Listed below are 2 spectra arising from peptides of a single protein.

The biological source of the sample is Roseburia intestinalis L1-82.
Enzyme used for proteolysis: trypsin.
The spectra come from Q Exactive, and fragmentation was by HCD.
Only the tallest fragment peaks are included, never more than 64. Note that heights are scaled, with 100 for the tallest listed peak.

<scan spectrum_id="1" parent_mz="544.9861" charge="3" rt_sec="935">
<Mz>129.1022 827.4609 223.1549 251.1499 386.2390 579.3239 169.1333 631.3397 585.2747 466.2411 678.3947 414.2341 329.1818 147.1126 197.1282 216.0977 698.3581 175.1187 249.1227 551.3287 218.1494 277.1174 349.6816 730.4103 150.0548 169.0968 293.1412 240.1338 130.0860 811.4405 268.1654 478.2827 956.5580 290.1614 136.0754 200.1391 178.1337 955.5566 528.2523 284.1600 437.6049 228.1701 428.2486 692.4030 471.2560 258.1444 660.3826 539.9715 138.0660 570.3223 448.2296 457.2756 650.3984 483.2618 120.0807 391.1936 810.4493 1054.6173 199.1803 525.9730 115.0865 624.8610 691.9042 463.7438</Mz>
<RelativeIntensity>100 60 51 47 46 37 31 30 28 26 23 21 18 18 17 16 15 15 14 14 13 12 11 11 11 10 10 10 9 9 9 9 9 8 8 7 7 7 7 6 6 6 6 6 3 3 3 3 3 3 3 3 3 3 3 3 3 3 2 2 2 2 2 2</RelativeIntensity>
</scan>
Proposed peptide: HITNIVKPVSSAPAAK (confidence 0.99)
Ion assignments: 129.1022 y1-H2O, 827.4609 y9, 223.1549 a2, 251.1499 b2, 386.2390 y4, 579.3239 b5, 169.1333 internal PV-CO, 631.3397 y7, 466.2411 b4, 678.3947 b6, 414.2341 y9^2+, 329.1818 internal ITN, 147.1126 y1, 197.1282 internal PV, 216.0977 internal TN, 551.3287 a5, 218.1494 y2, 730.4103 y8, 169.0968 internal AP, 240.1338 internal APA, 130.0860 y1-NH3, 478.2827 y10^2+, 200.1391 y2-H2O, 955.5566 y10, 284.1600 internal PVS, 228.1701 internal VK, 428.2486 internal TNIV, 660.3826 b6-H2O, 448.2296 b4-H2O, 457.2756 y5, 650.3984 a6, 1054.6173 y11, 691.9042 y14^2+

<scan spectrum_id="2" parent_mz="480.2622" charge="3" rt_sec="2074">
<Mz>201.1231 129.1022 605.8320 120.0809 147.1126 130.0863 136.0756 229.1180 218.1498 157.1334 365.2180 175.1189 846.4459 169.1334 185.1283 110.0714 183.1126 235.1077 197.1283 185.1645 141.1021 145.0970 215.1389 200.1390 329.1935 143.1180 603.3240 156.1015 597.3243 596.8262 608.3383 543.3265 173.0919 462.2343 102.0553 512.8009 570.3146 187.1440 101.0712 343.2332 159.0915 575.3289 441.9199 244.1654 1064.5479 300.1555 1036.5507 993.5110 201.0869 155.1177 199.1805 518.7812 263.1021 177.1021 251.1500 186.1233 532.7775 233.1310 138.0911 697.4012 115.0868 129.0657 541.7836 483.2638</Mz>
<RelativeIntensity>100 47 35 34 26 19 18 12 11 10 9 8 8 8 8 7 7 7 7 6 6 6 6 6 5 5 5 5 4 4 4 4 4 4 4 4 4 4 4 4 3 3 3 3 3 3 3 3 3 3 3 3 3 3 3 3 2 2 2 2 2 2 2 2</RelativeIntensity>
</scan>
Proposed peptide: DLADRFIKN(deam)FAK (confidence 0.98)
Ion assignments: 201.1231 a2, 129.1022 y1-H2O, 605.8320 y10^2+, 120.0809 Imm-F, 147.1126 y1, 130.0863 y1-NH3, 229.1180 b2, 218.1498 y2, 157.1334 internal LA-CO, 365.2180 y3, 185.1283 internal LA, 183.1126 y3^2+, 235.1077 internal N(deam)F-CO, 200.1390 y2-H2O, 597.3243 y10-NH3^2+, 596.8262 y10-H2O^2+, 608.3383 y5, 462.2343 y4-H2O, 512.8009 y8^2+, 570.3146 y9^2+, 441.9199 y11^3+, 300.1555 b3, 263.1021 internal N(deam)F

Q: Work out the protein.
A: Phosphoenolpyruvate carboxykinase (ATP) (pckA, C7GDF5).

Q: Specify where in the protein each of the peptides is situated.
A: HITNIVKPVSSAPAAK (334-349), DLADRFIKNFAK (506-517).

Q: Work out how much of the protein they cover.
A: The peptides include 28 of the 534 residues of the protein (5%).